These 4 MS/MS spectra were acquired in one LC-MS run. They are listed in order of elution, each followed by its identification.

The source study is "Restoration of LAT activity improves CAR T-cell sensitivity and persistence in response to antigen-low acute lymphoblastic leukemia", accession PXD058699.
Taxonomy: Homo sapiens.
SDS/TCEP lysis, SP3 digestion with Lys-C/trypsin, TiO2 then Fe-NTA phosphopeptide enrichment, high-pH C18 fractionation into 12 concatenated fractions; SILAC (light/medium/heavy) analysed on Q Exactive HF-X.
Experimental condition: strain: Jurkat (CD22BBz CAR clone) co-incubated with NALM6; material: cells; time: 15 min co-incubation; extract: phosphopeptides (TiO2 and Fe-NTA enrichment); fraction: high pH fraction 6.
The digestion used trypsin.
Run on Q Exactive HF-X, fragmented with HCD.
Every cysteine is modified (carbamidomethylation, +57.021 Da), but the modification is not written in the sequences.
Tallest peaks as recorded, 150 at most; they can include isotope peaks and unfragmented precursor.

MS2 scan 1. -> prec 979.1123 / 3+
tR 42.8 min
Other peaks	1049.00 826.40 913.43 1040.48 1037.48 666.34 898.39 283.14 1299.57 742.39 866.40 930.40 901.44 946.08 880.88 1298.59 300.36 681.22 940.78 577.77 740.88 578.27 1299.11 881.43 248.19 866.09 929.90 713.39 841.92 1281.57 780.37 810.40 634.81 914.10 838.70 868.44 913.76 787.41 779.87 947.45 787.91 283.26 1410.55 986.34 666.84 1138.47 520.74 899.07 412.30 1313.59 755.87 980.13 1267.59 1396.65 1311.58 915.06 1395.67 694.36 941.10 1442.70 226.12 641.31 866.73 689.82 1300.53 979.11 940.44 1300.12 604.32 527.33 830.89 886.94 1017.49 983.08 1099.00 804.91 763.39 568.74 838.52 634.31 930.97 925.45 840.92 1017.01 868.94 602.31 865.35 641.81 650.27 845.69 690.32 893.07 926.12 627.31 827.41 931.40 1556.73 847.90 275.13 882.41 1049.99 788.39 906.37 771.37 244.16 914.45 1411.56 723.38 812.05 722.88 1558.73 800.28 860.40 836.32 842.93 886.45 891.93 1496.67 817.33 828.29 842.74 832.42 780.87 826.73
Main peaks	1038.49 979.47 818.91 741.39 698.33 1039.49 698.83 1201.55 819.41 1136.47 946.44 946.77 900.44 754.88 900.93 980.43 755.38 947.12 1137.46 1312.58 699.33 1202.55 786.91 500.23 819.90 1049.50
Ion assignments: 283.26 is y2 | 412.30 is y3 | 527.33 is y4 | 1136.47 is y9 | 568.74 is y9^2+ | 650.27 is y10^2+ | 604.32 is b6 | 741.39 is b7 | 641.31 is b12^2+ | 1395.67 is b13 | 698.33 is b13^2+ | 754.88 is b14^2+ | 818.91 is b15^2+ | 900.44 is b16^2+ | 826.40 is y7-98 | 906.37 is y7-18 | 1038.49 is y9-98 | 1201.55 is y10-98 | 1410.55 is y11-17 | 1442.70 is y12-98 | 1556.73 is y13-98 | 1049.00 is y18-98^2+ | 1298.59 is y22-98^2+ | 723.38 is b7-18 | 689.82 is b13-17^2+ | 810.40 is b15-17^2+ | 891.93 is b16-17^2+ | 940.44 is b17-17^2+ | 713.39 is a7 | 946.44 is precursor-98^3+ | 979.11 is precursor^3+ | 226.12 is internal-PQ | 275.13 is internal-HH | 500.23 is internal-PQHH | 641.81 is b12^2+ isotope | 690.32 is b13-17^2+ isotope | 698.83 is b13^2+ isotope | 699.33 is b13^2+ 2nd isotope | 742.39 is b7 isotope | 755.38 is b14^2+ isotope | 819.41 is b15^2+ isotope | 827.41 is y7-98 isotope | 946.77 is precursor-98^3+ isotope | 947.12 is precursor-98^3+ 2nd isotope | 947.45 is precursor-98^3+ 3rd isotope | 1039.49 is y9-98 isotope | 1049.50 is y18-98^2+ isotope | 1049.99 is y18-98^2+ 2nd isotope | 1137.46 is y9 isotope | 1138.47 is y9 2nd isotope | 1202.55 is y10-98 isotope | 1411.56 is y11-17 isotope
First choice: AGIPQHHPPM(ox)AQNLQYPDDS(ph)DDEK(+4)K(+4) [98%]
Theoretical neutral mass: 2934.3095 Da
Precursor error: +1.9 ppm
Species: Homo sapiens
Residues whose order the peaks leave open: A1-H6, P8-Q12, P17-D21

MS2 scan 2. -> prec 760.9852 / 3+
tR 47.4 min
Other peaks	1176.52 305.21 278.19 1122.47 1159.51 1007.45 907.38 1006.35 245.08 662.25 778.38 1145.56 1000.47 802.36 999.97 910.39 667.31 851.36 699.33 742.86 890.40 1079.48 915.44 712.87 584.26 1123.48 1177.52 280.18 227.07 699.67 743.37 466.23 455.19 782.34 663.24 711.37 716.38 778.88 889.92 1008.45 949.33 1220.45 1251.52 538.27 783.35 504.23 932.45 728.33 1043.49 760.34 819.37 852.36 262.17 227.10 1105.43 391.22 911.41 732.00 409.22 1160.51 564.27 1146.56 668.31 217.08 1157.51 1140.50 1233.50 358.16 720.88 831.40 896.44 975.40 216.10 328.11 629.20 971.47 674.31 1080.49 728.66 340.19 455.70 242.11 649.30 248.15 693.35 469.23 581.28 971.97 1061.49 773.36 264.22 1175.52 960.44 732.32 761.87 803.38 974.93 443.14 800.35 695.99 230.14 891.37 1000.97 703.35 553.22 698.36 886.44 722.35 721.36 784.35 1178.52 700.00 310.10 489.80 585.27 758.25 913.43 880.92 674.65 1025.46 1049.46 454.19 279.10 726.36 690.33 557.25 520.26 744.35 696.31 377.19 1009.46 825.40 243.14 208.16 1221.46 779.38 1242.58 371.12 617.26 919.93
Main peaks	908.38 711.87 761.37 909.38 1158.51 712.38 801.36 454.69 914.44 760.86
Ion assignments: 280.18 is y2 | 409.22 is y3 | 538.27 is y4 | 667.31 is y5 | 782.34 is y6 | 949.33 is y7 | 1006.35 is y8 | 1105.43 is y9 | 553.22 is y9^2+ | 1220.45 is y10 | 217.08 is b2 | 690.33 is b6 | 819.37 is b7 | 932.45 is b8 | 1061.49 is b9 | 1176.52 is b10 | 262.17 is y2-18 | 391.22 is y3-18 | 520.26 is y4-18 | 649.30 is y5-18 | 851.36 is y7-98 | 908.38 is y8-98 | 454.69 is y8-98^2+ | 1007.45 is y9-98 | 504.23 is y9-98^2+ | 1122.47 is y10-98 | 1251.52 is y11-98 | 328.11 is b3-18 | 443.14 is b4-18 | 801.36 is b7-18 | 914.44 is b8-18 | 1043.49 is b9-18 | 1158.51 is b10-18 | 728.33 is precursor-98^3+ | 227.07 is internal-ED-18 | 227.10 is internal-PE | 243.14 is internal-EI | 245.08 is internal-ED | 248.15 is internal-DK(+4) | 340.19 is internal-PEI | 358.16 is internal-IED | 469.23 is internal-PEIE | 584.26 is internal-PEIED | 455.19 is y8-98^2+ isotope | 585.27 is internal-PEIED isotope | 668.31 is y5 isotope | 728.66 is precursor-98^3+ isotope | 802.36 is b7-18 isotope | 852.36 is y7-98 isotope | 909.38 is y8-98 isotope | 910.39 is y8-98 2nd isotope | 915.44 is b8-18 isotope | 1008.45 is y9-98 isotope | 1009.46 is y9-98 2nd isotope | 1123.48 is y10-98 isotope | 1159.51 is b10-18 isotope | 1160.51 is b10-18 2nd isotope | 1177.52 is b10 isotope | 1178.52 is b10 2nd isotope | 1221.46 is y10 isotope
First choice: ESEDK(+4)PEIEDVGS(ph)DEEEEK(+4) [99%]
Theoretical neutral mass: 2279.9294 Da
Precursor error: +1.9 ppm
Species: Homo sapiens
Residues whose order the peaks leave open: E1-S2, E3-P6, E18-K19

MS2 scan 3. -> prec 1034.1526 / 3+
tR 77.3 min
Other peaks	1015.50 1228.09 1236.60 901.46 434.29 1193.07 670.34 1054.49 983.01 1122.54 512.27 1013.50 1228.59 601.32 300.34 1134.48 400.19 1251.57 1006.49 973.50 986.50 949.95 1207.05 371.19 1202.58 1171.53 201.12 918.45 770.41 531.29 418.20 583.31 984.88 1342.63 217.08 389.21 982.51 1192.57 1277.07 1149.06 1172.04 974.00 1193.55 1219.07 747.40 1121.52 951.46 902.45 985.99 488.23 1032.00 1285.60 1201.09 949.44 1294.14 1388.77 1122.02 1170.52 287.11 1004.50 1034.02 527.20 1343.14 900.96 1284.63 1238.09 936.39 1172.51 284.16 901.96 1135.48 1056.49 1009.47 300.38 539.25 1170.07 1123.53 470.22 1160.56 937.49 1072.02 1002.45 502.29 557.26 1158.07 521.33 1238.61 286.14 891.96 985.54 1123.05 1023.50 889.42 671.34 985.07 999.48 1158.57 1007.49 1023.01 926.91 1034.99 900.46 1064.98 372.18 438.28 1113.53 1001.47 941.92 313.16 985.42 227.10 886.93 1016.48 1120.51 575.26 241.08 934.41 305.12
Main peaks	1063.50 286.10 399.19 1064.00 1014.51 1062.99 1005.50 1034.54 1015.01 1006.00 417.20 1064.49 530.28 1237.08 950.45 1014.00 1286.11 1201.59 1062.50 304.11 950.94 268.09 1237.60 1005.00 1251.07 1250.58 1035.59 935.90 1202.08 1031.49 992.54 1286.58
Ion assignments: 434.29 is y4 | 521.33 is y5 | 992.54 is y9 | 1388.77 is y12 | 950.45 is y16^2+ | 1063.50 is y18^2+ | 1171.53 is y20^2+ | 1207.05 is y21^2+ | 1250.58 is y22^2+ | 1342.63 is y24^2+ | 217.08 is b2 | 304.11 is b3 | 417.20 is b4 | 530.28 is b5 | 601.32 is b6 | 901.46 is y16-98^2+ | 918.45 is y16-64^2+ | 941.92 is y16-17^2+ | 1014.51 is y18-98^2+ | 1031.49 is y18-64^2+ | 1072.02 is y19-98^2+ | 1122.54 is y20-98^2+ | 1158.07 is y21-98^2+ | 1201.59 is y22-98^2+ | 1237.08 is y23-98^2+ | 1277.07 is y23-18^2+ | 286.10 is b3-18 | 399.19 is b4-18 | 512.27 is b5-18 | 583.31 is b6-18 | 670.34 is b7-18 | 389.21 is a4 | 502.29 is a5 | 201.12 is internal-SL | 227.10 is internal-PE | 284.16 is internal-VSP | 371.19 is internal-SPVS | 287.11 is b3-18 isotope | 305.12 is b3 isotope | 400.19 is b4-18 isotope | 418.20 is b4 isotope | 531.29 is b5 isotope | 901.96 is y16-98^2+ isotope | 950.94 is y16^2+ isotope | 1015.01 is y18-98^2+ isotope | 1032.00 is y18-64^2+ isotope | 1064.00 is y18^2+ isotope | 1064.49 is y18^2+ 2nd isotope | 1123.05 is y20-98^2+ isotope | 1158.57 is y21-98^2+ isotope | 1172.04 is y20^2+ isotope | 1202.08 is y22-98^2+ isotope | 1202.58 is y22-98^2+ 2nd isotope | 1251.07 is y22^2+ isotope | 1251.57 is y22^2+ 2nd isotope | 1343.14 is y24^2+ isotope
First choice: DTSLLASATDPEPCSS(ph)PHR(+6)PQM(ox)VSPVSK(+4) [85%]; DTSLLASATDPEPCS(ph)SPHR(+6)PQM(ox)VSPVSK(+4) [15%]
Same sequence; the site is what is uncertain.
Theoretical neutral mass: 3099.4288 Da
Precursor error: +2.3 ppm
Species: Homo sapiens
Residues whose order the peaks leave open: D1-T2, T9-D10, P11-E12, P13-S16, P17-R19, P20-V23, P25-K28

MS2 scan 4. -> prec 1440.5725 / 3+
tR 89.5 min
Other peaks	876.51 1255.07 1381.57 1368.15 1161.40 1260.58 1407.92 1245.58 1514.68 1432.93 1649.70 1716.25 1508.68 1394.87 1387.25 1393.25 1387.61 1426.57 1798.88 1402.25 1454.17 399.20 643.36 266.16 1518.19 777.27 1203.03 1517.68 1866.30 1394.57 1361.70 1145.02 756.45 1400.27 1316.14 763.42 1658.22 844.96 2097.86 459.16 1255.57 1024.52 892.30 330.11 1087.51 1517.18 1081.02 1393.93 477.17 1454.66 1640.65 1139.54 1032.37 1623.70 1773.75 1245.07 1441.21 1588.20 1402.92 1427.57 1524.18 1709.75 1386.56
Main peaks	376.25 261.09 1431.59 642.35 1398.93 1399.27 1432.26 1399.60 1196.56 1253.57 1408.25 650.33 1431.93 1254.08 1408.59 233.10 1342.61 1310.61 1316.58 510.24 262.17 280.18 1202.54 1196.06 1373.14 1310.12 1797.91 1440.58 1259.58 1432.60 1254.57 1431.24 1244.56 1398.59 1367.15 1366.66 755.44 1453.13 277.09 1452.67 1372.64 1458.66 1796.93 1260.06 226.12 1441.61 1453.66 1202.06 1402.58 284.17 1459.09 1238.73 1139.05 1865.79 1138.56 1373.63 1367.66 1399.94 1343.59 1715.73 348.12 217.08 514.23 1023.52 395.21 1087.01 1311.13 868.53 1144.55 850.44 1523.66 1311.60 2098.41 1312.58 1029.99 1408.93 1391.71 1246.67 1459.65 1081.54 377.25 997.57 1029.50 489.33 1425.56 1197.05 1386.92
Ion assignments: 280.18 is y2 | 395.21 is y3 | 510.24 is y4 | 642.35 is y5 | 755.44 is y6 | 868.53 is y7 | 997.57 is y8 | 1238.73 is y10 | 261.09 is b2 | 262.17 is y2-18 | 330.11 is b3-98 | 459.16 is b4-98 | 233.10 is a2 | 1407.92 is precursor-98^3+ | 1440.58 is precursor^3+ | 643.36 is y5 isotope | 756.45 is y6 isotope | 1408.25 is precursor-98^3+ isotope | 1408.59 is precursor-98^3+ 2nd isotope | 1408.93 is precursor-98^3+ 3rd isotope
First choice: MES(ph)EGGAEDS(ph)AEEGDPLDDDVNEDQGDDQLELIK(+4)DDEK(+4) [90%]
Theoretical neutral mass: 4318.6757 Da
Precursor error: +4.6 ppm
Species: Homo sapiens
Residues whose order the peaks leave open: M1-E2, S3-D28, Q29-L30, E37-K38